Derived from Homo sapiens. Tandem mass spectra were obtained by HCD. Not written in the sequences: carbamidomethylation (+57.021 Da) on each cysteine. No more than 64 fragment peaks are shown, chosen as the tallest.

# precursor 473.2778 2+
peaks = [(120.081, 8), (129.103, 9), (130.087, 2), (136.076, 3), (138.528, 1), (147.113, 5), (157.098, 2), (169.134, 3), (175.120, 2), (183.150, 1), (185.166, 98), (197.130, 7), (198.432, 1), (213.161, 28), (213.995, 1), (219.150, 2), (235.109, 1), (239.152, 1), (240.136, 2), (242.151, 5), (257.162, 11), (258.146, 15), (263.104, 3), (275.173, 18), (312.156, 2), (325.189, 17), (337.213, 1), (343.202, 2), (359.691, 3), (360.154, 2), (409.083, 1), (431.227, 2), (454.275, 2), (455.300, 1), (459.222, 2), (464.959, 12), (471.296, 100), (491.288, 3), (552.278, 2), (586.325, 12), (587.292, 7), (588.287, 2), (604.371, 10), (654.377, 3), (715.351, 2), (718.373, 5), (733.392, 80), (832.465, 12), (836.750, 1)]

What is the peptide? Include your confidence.
LVFDPVQK, very high

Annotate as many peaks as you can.
147.11 → y1
275.17 → y2
471.30 → y4
586.33 → y5
733.39 → y6
832.47 → y7
213.16 → b2
129.10 → y1-H2O
130.09 → y1-NH3
257.16 → y2-H2O
258.15 → y2-NH3
185.17 → a2
169.13 → internal PV-CO
197.13 → internal PV
235.11 → internal FD-CO
263.10 → internal FD
312.16 → internal DPV
325.19 → internal PVQ
120.08 → imm. F

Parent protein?
Metastasis-associated protein MTA2 (MTA2, O94776), residues 131 to 138.